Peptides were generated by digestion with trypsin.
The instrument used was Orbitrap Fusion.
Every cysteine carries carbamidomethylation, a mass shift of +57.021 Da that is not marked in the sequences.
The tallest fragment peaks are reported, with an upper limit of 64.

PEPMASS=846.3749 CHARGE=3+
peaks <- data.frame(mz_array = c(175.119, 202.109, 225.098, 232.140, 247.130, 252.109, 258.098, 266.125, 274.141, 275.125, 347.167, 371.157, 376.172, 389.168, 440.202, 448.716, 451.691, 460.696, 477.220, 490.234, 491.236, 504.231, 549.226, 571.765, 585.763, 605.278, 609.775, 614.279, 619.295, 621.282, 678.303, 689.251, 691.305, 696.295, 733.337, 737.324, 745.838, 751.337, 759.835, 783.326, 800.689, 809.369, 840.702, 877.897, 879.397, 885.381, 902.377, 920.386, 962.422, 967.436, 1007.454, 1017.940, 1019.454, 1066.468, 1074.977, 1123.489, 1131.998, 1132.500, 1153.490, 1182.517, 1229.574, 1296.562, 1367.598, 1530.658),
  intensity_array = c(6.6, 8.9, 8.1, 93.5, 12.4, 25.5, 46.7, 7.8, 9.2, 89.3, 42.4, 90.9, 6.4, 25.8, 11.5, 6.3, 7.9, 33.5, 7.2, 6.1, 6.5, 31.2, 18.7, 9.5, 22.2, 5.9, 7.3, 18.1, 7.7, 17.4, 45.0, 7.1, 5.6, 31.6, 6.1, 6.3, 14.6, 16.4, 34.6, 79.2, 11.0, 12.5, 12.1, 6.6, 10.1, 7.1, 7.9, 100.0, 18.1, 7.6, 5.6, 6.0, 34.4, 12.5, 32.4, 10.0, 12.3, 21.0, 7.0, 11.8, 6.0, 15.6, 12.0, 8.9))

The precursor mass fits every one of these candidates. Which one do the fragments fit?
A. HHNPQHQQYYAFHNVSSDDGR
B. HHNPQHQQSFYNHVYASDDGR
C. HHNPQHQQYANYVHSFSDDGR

The answer is C, HHNPQHQQYANYVHSFSDDGR. Matching the b and y ions to the spectrum gives 20 for A, 24 for B and 32 for C.

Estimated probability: 0.99
Matched peaks: 175.119 (y(1)); 225.098 (internal HS); 232.140 (y(2)); 247.130 (a(2)); 252.109 (internal HN); 266.125 (internal QH); 275.125 (b(2)); 347.167 (y(3)); 371.157 (b(3)-H2O); 376.172 (b(6)++); 389.168 (b(3)); 440.202 (b(7)++); 451.691 (y(8)-H2O++); 460.696 (y(8)++); 477.220 (internal HNPQ); 491.236 (internal PQHQ); 504.231 (b(8)++); 549.226 (y(5)); 585.763 (b(9)++); 614.279 (b(5)); 619.295 (internal PQHQQ); 621.282 (b(10)++); 678.303 (b(11)++); 696.295 (y(6)); 751.337 (b(6)); 759.835 (b(12)++); 783.326 (y(7)); 800.689 (y(20)+++); 809.369 (b(13)++); 840.702 (precursor-NH3+++); 877.897 (b(14)++); 879.397 (b(7)); 885.381 (y(15)-NH3++); 902.377 (y(8)-H2O); 920.386 (y(8)); 962.422 (y(16)++); 1007.454 (b(8)); 1017.940 (y(17)-NH3++); 1019.454 (y(9)); 1066.468 (y(18)-NH3++); 1074.977 (y(18)++); 1123.489 (y(19)-NH3++); 1131.998 (y(19)++); 1132.500 (y(19)++ 13C); 1153.490 (b(19)++); 1182.517 (y(10)); 1296.562 (y(11)); 1367.598 (y(12)); 1530.658 (y(13))